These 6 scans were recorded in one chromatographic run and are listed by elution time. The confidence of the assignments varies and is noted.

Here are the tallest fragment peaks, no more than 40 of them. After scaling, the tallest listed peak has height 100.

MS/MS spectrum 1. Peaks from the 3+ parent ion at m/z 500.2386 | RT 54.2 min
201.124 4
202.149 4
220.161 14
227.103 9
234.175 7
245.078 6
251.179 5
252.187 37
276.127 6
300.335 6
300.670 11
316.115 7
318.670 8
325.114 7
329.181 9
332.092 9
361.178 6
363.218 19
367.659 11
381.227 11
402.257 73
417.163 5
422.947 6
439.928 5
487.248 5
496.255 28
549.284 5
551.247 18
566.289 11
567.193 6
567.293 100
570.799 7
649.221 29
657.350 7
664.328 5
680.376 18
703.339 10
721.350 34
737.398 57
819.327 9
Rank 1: SK(+4)S(ph)M(ox)DLGIADETK(+4) (prob. 80%) or S(ph)K(+4)SM(ox)DLGIADETK(+4) (prob. 20%)
Organism: Homo sapiens
Fragment annotation for the first candidate:
* 252.187 = y2 +TK(+4)
* 381.227 = y3 +E
* 496.255 = y4 +D
* 567.293 = y5 +A
* 680.376 = y6 +I
* 737.398 = y7 +G
* 220.161 = b2 +SK(+4)
* 649.221 = b5 +S(ph)M(ox)D
* 325.114 = b5++
* 819.327 = b7 +LG
* 234.175 = y2-H2O
* 363.218 = y3-H2O
* 549.284 = y5-H2O
* 657.350 = y12-H3PO4++
* 202.149 = b2-H2O
* 551.247 = b5-H3PO4
* 276.127 = b5-H3PO4++
* 664.328 = b6-H3PO4
* 721.350 = b7-H3PO4
* 361.178 = b7-H3PO4++
* 245.078 = int DE
* 316.115 = int ADE
* 417.163 = int ADET

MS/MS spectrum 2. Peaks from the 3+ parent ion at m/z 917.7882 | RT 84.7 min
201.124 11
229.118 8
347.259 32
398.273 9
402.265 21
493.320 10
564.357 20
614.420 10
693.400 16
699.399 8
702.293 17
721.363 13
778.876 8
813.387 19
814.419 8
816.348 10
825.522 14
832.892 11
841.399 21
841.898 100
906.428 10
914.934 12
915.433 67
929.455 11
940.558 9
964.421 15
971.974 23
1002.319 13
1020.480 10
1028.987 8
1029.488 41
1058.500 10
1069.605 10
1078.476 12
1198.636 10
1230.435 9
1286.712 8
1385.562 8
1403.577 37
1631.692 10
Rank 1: no peptide assigned

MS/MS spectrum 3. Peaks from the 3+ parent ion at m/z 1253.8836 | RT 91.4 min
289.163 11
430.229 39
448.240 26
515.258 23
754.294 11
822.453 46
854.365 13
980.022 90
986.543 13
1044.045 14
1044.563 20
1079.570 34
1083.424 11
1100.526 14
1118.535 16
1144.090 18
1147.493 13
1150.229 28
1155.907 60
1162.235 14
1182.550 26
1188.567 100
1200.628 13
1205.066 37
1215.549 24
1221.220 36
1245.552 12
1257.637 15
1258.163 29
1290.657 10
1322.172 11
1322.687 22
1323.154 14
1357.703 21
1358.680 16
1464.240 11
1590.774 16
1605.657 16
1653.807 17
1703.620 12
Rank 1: KS(ph)AS(ph)S(ph)ESEAENLEAQPQSTVRPEEIPPIPENR (prob. 25%) or KS(ph)ASS(ph)ES(ph)EAENLEAQPQSTVRPEEIPPIPENR (prob. 20%) or KS(ph)AS(ph)SES(ph)EAENLEAQPQSTVRPEEIPPIPENR (prob. 20%) or KSAS(ph)S(ph)ES(ph)EAENLEAQPQSTVRPEEIPPIPENR (prob. 15%)
Organism: Homo sapiens
Fragment annotation for the first candidate:
* 289.163 = y2 +NR
* 515.258 = y4 +PE
* 822.453 = y7 +PPI
* 1290.657 = y11
* 980.022 = y17++
* 1044.045 = y18++ +Q
* 1079.570 = y19++ +A
* 1144.090 = y20++ +E
* 1200.628 = y21++ +L
* 1257.637 = y22++ +N
* 1322.172 = y23++ +E
* 1357.703 = y24++ +A
* 1703.620 = b15-H3PO4
* 1221.220 = p-H3PO4+++

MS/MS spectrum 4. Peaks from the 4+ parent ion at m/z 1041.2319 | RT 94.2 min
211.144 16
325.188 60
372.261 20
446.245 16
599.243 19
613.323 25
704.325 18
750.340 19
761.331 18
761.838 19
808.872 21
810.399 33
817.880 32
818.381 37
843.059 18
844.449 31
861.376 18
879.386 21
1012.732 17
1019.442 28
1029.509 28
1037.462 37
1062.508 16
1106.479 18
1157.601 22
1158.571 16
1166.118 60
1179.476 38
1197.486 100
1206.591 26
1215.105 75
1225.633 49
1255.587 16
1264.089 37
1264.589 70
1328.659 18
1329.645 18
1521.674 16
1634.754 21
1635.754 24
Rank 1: EGPTDHLESAC(cam)PLNLPLQNNHTAADMYLS(ph)PVRS(ph)PKK picked at isotope +1 (prob. 70%) or EGPTDHLESAC(cam)PLNLPLQNNHTAADMY(ph)LSPVRS(ph)PKK picked at isotope +1 (prob. 10%) or EGPTDHLESAC(cam)PLNLPLQNNHT(ph)AADMYLSPVRS(ph)PKK picked at isotope +1 (prob. 10%)
Organism: Homo sapiens
Fragment annotation for the first candidate:
* 372.261 = y3 +PKK
* 446.245 = y7++
* 1264.089 = y21++
* 843.059 = y21+++
* 750.340 = b7
* 879.386 = b8 +E
* 1037.462 = b10 +SA
* 1197.486 = b11 +C(cam)
* 599.243 = b11++
* 704.325 = b13++ +PL
* 1521.674 = b14 +N
* 761.331 = b14++
* 1634.754 = b15 +L
* 817.880 = b15++
* 1255.587 = b23++
* 1215.105 = y21-H3PO4++
* 1328.659 = y23-H3PO4++
* 861.376 = b8-H2O
* 1019.442 = b10-H2O
* 1179.476 = b11-H2O
* 808.872 = b15-H2O++
* 211.144 = int PL
* 325.188 = int PLN
* 761.838 = b14++ isotope
* 818.381 = b15++ isotope
* 1264.589 = y21++ isotope
* 1635.754 = b15 isotope

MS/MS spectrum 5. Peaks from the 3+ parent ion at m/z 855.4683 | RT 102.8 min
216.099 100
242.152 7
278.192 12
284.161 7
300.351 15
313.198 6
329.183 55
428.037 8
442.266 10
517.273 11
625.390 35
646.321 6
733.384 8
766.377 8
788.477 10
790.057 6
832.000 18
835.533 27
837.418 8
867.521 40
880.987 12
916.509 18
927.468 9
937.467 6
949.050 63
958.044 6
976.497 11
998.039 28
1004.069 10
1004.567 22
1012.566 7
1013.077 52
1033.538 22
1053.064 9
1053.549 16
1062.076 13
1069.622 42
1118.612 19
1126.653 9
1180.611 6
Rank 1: TNILQYASTR(+6)PPTLS(ph)PIPHIPR(+6) (prob. 75%) or TNILQYASTR(+6)PPT(ph)LSPIPHIPR(+6) (prob. 10%) or TNILQYAST(ph)R(+6)PPTLSPIPHIPR(+6) (prob. 5%)
Organism: Homo sapiens
Fragment annotation for the first candidate:
* 278.192 = y2 +PR(+6)
* 625.390 = y5 +PHI
* 313.198 = y5++
* 835.533 = y7 +PI
* 880.987 = y15++
* 916.509 = y16++ +A
* 998.039 = y17++ +Y
* 1062.076 = y18++ +Q
* 1118.612 = y19++ +L
* 216.099 = b2 +TN
* 329.183 = b3 +I
* 442.266 = b4 +L
* 733.384 = b6 +QY
* 788.477 = y14-H3PO4++
* 832.000 = y15-H3PO4++
* 867.521 = y16-H3PO4++
* 949.050 = y17-H3PO4++
* 1013.077 = y18-H3PO4++
* 1053.064 = y18-H2O++
* 1053.549 = y18-NH3++
* 1069.622 = y19-H3PO4++
* 242.152 = int LQ

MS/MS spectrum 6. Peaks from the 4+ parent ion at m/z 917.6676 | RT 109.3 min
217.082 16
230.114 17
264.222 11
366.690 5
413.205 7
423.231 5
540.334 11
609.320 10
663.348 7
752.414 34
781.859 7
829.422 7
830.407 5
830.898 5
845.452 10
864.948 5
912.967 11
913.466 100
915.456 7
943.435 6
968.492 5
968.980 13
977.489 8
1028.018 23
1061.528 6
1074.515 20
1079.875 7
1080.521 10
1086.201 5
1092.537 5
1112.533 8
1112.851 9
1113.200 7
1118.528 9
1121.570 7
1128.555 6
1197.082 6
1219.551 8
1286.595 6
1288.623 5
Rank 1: TDPS(ph)LDLHSLSS(ph)AETQPAQEELR(+6)EDPDFEIK(+4) (prob. 20%) or TDPS(ph)LDLHSLS(ph)SAETQPAQEELR(+6)EDPDFEIK(+4) (prob. 20%) or TDPSLDLHS(ph)LSS(ph)AETQPAQEELR(+6)EDPDFEIK(+4) (prob. 20%) or TDPSLDLHS(ph)LS(ph)SAETQPAQEELR(+6)EDPDFEIK(+4) (prob. 15%)
Fragment annotation for the first candidate:
* 264.222 = y2 +IK(+4)
* 540.334 = y4 +FE
* 752.414 = y6 +PD
* 829.422 = y13++
* 864.948 = y14++ +A
* 913.466 = y15++ +P
* 609.320 = y15+++
* 977.489 = y16++ +Q
* 1028.018 = y17++ +T
* 1092.537 = y18++ +E
* 217.082 = b2 +TD
* 968.492 = y16-H2O++
* 968.980 = y16-NH3++
* 1061.528 = b10-H3PO4
* 230.114 = int TQ

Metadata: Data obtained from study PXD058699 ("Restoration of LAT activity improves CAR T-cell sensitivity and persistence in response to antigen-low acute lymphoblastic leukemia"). Sample from Homo sapiens. Conditions of this sample: strain: Jurkat (CD22BBz CAR clone) co-incubated with NALM6; material: cells; time: 15 min co-incubation; extract: phosphopeptides (TiO2 and Fe-NTA enrichment); fraction: high pH fraction 11. The protein sample was treated with trypsin for digestion. Which instrument and fragmentation? Q Exactive HF-X and HCD.